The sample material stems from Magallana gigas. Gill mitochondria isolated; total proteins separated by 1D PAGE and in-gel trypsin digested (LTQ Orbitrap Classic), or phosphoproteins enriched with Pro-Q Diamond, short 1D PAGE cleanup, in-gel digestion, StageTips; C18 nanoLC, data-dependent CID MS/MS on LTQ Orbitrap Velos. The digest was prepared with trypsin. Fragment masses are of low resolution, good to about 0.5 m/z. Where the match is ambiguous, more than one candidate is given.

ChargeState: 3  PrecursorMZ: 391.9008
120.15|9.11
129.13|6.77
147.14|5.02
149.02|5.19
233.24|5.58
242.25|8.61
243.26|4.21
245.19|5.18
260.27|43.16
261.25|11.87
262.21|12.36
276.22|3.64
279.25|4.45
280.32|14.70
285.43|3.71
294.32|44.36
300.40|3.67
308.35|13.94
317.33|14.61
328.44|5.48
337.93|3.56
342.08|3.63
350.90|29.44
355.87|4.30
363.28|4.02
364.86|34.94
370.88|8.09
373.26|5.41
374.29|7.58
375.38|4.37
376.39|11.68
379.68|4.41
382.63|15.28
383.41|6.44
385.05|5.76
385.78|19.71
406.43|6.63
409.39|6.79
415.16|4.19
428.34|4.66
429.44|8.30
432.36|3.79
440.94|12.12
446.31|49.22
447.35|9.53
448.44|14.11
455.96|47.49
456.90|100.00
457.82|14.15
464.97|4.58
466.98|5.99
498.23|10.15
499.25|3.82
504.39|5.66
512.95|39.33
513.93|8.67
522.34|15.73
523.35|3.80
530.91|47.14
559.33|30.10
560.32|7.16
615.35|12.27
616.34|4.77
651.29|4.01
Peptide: IKEPFLEAVK - fairly high, 90%; alternatively EIMAIGSLVLK - very low, 5%
The fragments do not clearly separate these candidates.
Chemical formula: C56H92N12O15
Neutral mass: 1172.681 Da
Stretches of unproven order: E3-F5
Annotation under the best match: 147.14 -> y1, 317.33 -> y3, 446.31 -> y4, 559.33 -> y5, 280.32 -> y5++, 530.91 -> y9++, 242.25 -> b2, 615.35 -> b5, 308.35 -> b5++, 364.86 -> b6++, 429.44 -> b7++, 464.97 -> b8++, 455.96 -> b8-H2O++, 120.15 -> imm. F, 447.35 -> y4 iso1, 560.32 -> y5 iso1, 616.34 -> b5 iso1